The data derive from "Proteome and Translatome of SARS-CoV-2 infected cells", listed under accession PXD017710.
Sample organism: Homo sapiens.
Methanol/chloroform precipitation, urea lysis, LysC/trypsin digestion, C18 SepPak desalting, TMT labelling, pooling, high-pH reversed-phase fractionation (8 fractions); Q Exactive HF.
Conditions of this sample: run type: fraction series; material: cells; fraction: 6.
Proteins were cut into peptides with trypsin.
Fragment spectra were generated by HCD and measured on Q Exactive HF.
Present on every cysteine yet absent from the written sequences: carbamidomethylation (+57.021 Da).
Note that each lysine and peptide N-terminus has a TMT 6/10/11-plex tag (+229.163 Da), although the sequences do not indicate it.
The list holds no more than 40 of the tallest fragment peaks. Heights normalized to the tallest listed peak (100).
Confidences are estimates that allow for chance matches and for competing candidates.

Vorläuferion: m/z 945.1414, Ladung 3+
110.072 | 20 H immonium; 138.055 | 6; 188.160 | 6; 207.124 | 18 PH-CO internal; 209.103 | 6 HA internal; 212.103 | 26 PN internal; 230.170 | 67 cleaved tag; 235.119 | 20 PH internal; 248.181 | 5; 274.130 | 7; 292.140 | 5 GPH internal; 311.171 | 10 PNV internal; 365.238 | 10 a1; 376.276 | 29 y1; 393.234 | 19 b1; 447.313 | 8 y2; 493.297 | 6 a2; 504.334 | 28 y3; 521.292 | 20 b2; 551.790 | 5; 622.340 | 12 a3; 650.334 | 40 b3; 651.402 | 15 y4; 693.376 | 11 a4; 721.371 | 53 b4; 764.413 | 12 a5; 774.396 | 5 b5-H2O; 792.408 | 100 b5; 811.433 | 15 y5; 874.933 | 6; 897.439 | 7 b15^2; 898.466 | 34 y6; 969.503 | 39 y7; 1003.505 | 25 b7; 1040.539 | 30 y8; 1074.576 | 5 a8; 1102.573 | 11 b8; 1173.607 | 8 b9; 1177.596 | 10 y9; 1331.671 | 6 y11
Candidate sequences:
#1 YQEAAPNVANNTGPHAASCFGAK (0.99)
Mods: only the fixed ones
Theoretical neutral mass: 2832.4019 Da
Error: +0.2 ppm
Backbone bonds with an ion: 18 of 22
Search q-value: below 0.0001
Source protein: Catenin delta-1 (CTNND1, O60716)
Organism: Homo sapiens